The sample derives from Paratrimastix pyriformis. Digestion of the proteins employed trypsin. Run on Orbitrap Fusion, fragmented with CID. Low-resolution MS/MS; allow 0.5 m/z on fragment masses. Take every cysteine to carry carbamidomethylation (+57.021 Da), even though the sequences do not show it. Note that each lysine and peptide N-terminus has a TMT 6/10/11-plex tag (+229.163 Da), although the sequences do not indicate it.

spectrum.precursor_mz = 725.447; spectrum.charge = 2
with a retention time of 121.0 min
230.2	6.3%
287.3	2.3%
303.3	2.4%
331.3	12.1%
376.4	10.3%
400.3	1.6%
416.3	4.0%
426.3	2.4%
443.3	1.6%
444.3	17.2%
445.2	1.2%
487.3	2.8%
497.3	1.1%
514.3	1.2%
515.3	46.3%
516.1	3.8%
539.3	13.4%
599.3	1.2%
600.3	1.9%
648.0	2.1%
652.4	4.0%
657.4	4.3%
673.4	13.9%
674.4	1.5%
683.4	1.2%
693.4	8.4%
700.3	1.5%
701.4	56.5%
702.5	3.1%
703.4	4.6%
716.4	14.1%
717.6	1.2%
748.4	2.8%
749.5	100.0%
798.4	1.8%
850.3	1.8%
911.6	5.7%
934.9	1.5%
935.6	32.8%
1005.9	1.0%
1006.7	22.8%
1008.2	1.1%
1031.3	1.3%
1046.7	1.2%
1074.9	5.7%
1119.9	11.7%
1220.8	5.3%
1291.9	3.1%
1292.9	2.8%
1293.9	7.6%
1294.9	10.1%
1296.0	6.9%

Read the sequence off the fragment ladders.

The precursor at m/z 725.447 with charge 2+ has a neutral mass of 1448.879 Da.

Beginning at water plus a proton (19.018), read the y ions from the C-terminus:
y1 376.4: +357.4 = K(+229.16)
y2 539.3: +162.9 = Y
y3 652.4: +113.1 = L/I
y4 749.5: +97.1 = P
y5 935.6: +186.1 = W
y6 1006.7: +71.1 = A
y7 1119.9: +113.2 = L/I
Last y ion to MH+: 330.0 = T with the terminal +229.16

We read the b series from the N-terminus, starting from a proton (1.007):
b1 331.3: +330.3 = T with the terminal +229.16
b2 444.3: +113.0 = L/I
b3 515.3: +71.0 = A
b4 701.4: +186.1 = W
b6 911.6: +210.2 = a gap (could be L/I + P, in either order)
b7 1074.9: +163.3 = Y
The gap from the last b ion to the whole peptide (MH+, less water) is 357.0, which corresponds to K(+229.16)

Matched peptide: TIAWPLYK. Calculated mass: 1448.880 Da. Note that the steps do not separate L from I.

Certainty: 0.99
Matched peaks: 303.3 is a1, 331.3 is b1, 376.4 is y1, 416.3 is a2, 426.3 is b2-H2O, 444.3 is b2, 445.2 is b2 iso1, 487.3 is a3, 515.3 is b3, 516.1 is b3 iso1, 539.3 is y2, 652.4 is y3, 673.4 is a4, 701.4 is b4, 702.5 is b4 iso1, 716.4 is p-H2O++, 749.5 is y4, 911.6 is b6, 935.6 is y5, 1006.7 is y6, 1074.9 is b7, 1119.9 is y7